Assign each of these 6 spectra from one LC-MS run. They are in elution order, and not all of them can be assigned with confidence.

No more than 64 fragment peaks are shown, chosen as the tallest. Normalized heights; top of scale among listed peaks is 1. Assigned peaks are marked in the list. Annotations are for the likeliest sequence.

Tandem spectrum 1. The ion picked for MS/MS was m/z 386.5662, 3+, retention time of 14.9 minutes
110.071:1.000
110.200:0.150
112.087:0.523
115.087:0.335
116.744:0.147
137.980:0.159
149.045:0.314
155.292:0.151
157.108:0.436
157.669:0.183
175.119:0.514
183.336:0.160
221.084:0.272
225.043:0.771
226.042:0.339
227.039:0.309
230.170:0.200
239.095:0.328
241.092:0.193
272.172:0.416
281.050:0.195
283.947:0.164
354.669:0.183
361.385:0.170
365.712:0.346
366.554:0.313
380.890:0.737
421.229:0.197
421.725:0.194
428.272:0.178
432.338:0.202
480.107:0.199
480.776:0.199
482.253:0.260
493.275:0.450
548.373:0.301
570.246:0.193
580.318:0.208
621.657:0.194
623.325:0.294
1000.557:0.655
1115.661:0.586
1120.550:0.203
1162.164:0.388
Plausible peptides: none found
Observed mass: 1156.677 Da

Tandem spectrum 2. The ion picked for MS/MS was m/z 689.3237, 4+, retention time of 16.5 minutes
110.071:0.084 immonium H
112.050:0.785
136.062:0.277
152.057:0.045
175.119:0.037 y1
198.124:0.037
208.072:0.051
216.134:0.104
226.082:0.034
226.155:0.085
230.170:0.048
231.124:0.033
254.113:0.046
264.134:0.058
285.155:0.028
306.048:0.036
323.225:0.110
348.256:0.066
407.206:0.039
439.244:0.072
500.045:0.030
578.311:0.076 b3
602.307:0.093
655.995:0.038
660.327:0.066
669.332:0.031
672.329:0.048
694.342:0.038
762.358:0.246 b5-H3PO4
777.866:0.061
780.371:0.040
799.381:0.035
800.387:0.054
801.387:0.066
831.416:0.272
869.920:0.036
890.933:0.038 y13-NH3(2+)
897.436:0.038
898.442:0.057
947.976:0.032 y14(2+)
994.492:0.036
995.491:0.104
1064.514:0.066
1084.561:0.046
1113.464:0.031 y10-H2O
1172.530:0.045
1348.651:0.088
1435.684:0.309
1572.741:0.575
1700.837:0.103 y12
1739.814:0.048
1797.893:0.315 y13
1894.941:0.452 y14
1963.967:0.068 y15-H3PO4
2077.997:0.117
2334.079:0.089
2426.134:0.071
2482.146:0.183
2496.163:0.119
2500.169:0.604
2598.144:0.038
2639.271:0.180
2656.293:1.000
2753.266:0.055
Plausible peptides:
1. [TMTpro]-GSEDS[Phospho]PPK[TMTpro]HSNNNESHSSR (toss-up, 40%)
2. [TMTpro]-GSEDSPPK[TMTpro]HSNNNES[Phospho]HSSR (long shot, 10%)
3. [TMTpro]-GSEDSPPK[TMTpro]HSNNNESHS[Phospho]SR (long shot, 5%)
Same sequence; the site is what is uncertain.
Observed mass: 2753.266 Da

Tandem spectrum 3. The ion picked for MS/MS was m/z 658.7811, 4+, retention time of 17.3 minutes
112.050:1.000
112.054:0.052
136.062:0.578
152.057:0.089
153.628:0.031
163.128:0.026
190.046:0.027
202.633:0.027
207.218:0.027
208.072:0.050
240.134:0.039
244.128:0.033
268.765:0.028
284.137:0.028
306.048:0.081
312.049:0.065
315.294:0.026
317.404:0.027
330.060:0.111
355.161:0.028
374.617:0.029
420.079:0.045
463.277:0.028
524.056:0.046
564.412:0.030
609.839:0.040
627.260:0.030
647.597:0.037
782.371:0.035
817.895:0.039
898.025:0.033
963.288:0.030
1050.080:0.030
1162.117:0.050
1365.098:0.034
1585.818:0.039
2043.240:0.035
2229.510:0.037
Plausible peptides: no reliable match
Observed mass: 2631.095 Da

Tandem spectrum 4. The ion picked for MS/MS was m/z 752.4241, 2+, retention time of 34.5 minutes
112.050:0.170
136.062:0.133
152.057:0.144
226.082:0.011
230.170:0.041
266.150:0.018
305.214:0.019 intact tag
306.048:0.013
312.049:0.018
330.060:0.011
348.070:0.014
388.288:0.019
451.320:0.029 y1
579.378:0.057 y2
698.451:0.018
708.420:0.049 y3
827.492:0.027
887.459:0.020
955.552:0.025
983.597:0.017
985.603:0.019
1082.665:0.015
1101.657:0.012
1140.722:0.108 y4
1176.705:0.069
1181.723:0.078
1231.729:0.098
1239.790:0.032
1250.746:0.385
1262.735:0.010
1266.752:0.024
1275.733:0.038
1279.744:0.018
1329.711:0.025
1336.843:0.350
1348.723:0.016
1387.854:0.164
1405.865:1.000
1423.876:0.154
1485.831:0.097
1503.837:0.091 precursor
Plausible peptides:
1. [Acetyl]-M[Oxidation]SSK[TMTpro]EQK[TMTpro] (toss-up, 50%)
Observed mass: 1502.834 Da

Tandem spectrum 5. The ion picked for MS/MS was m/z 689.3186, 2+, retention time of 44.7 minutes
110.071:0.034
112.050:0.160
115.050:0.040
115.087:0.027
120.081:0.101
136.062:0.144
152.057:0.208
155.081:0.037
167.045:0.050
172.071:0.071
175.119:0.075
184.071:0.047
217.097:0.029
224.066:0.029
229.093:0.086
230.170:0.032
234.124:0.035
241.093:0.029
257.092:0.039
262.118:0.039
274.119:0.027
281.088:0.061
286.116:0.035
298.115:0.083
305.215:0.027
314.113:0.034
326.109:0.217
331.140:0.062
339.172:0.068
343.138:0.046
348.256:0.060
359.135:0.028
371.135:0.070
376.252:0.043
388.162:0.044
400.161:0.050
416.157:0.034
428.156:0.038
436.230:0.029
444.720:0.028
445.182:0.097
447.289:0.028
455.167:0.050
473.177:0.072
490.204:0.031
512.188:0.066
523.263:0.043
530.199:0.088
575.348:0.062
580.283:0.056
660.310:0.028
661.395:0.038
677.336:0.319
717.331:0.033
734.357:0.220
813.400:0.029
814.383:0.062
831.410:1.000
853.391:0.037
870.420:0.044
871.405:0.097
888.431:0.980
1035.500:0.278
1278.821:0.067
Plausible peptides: no peptide assigned
Observed mass: 1376.623 Da

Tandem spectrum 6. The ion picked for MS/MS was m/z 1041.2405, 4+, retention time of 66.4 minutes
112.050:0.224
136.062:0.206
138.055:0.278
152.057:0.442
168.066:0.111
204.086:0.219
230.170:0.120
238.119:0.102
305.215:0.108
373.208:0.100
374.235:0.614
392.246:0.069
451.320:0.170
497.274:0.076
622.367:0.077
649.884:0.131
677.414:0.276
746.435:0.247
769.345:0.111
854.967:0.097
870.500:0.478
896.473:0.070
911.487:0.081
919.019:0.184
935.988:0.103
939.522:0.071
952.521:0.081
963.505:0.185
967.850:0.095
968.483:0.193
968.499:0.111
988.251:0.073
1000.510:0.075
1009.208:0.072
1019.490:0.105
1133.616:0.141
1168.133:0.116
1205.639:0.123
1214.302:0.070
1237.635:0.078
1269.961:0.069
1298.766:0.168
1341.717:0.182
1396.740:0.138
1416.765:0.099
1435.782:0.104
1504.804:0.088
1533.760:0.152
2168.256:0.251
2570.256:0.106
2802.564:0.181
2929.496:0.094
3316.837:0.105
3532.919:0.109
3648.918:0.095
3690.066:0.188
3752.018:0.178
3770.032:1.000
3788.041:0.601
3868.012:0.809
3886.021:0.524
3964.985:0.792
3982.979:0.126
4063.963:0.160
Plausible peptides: unassigned
Observed mass: 4160.933 Da

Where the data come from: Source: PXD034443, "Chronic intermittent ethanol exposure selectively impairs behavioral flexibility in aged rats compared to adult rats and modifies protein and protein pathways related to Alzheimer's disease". Sample organism: Rattus norvegicus. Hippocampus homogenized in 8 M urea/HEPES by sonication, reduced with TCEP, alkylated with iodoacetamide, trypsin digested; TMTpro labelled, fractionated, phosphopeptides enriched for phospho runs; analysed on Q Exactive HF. Conditions of this sample: material: hippocampus; time: young adult (8 weeks old at start); extract: phosphopeptide enrichment; tmt mix: ethanol gavage and water gavage rats; fraction: 10. The protease here was trypsin. Mass spectrometer: Q Exactive HF.